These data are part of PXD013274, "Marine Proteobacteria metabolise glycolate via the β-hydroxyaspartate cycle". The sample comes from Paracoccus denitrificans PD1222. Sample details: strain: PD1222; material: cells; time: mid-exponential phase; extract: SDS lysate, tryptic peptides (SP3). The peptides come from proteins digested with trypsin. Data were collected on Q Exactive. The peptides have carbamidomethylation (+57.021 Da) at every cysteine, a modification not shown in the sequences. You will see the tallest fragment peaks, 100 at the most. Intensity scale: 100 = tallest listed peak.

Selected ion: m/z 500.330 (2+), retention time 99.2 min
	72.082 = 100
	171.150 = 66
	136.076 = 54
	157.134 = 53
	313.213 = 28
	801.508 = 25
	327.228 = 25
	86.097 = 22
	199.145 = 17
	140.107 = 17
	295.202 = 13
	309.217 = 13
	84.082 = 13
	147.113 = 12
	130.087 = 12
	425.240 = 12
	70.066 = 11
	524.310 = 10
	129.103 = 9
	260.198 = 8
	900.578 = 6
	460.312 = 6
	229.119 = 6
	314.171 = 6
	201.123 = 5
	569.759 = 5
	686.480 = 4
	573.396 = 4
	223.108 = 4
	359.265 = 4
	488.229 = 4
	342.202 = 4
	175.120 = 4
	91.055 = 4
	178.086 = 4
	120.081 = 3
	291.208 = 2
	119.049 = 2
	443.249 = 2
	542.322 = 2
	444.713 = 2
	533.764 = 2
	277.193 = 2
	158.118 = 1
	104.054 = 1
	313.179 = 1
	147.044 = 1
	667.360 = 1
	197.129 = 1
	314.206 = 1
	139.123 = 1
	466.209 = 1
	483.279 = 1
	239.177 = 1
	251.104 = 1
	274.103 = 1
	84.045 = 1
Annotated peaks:
| m/z | ion |
|---|---|
| 147.113 | y1 |
| 260.198 | y2 |
| 359.265 | y3 |
| 460.312 | y4 |
| 573.396 | y5 |
| 686.480 | y6 |
| 801.508 | y7 |
| 900.578 | y8 |
| 199.145 | b2 |
| 314.171 | b3 |
| 129.103 | y1-18 |
| 130.087 | y1-17 |
| 171.150 | a2 |
| 201.123 | int. TV |
| 229.119 | int. DL |
| 314.206 | int. LTV |
| 342.202 | int. DLL |
| 443.249 | int. DLLT |
| 72.082 | Imm-V |
| 84.082 | Imm-K-17 |
| 86.097 | Imm-L/I |
Putative IDs: {"VVDLLTVLK": "fairly confident"}
Modified residues: none | Molecular formula: C47H86N10O13 | Calculated monoisotopic mass: 998.6376 Da | Bonds covered: 8 of 8 | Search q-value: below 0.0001 | From protein: Transcriptional regulator, ArsR family (Pden_4146, A1B9L6) | Protein's organism: Paracoccus denitrificans | Neutral mass: 998.645 Da